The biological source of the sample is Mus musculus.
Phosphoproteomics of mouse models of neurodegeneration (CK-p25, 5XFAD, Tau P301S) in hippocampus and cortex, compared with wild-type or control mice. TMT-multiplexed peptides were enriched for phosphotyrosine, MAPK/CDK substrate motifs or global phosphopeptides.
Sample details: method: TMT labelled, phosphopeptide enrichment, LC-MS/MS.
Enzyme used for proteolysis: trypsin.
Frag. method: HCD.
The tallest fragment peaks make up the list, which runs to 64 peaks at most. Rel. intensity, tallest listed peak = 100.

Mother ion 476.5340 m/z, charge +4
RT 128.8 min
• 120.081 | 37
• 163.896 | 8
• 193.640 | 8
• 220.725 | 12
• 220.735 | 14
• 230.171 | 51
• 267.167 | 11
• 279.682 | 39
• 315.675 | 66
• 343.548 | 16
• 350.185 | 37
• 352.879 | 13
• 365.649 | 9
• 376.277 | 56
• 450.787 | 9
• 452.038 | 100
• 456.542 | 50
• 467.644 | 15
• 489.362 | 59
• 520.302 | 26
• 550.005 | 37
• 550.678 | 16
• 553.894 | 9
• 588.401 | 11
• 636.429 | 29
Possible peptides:
1. (tmt)-REDS(ph)K(tmt)LFLK(tmt) (99%)
Modified residues: a TMT 6/10/11-plex tag on the N-terminus, phosphorylation on S4, a TMT 6/10/11-plex tag on K5 and a TMT 6/10/11-plex tag on K9; Chemical formula: C75[13C]12H147N17[15N]3O24P; Theoretical neutral mass: 1902.0948 Da; Share of listed intensity explained: 63%; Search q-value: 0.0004; Protein match: Large neutral amino acids transporter small subunit 4 (Slc43a2, Q8CGA3); Organism: Mus musculus; Neutral mass: 1902.107 Da; Stretches of unproven order: E2-D3, K5-L6
Annotation:
• 120.081 | 37 [imm F]
• 163.896 | 8 [?]
• 193.640 | 8 [b1++]
• 220.725 | 12 [?]
• 220.735 | 14 [?]
• 230.171 | 51 [tag ion]
• 267.167 | 11 [?]
• 279.682 | 39 [?]
• 315.675 | 66 [b3++]
• 343.548 | 16 [?]
• 350.185 | 37 [b4-H3PO4++]
• 352.879 | 13 [?]
• 365.649 | 9 [?]
• 376.277 | 56 [y1]
• 450.787 | 9 [?]
• 452.038 | 100 [precursor-H3PO4++++]
• 456.542 | 50 [?]
• 467.644 | 15 [?]
• 489.362 | 59 [y2]
• 520.302 | 26 [?]
• 550.005 | 37 [?]
• 550.678 | 16 [?]
• 553.894 | 9 [y5++]
• 588.401 | 11 [y6-H3PO4++]
• 636.429 | 29 [y3]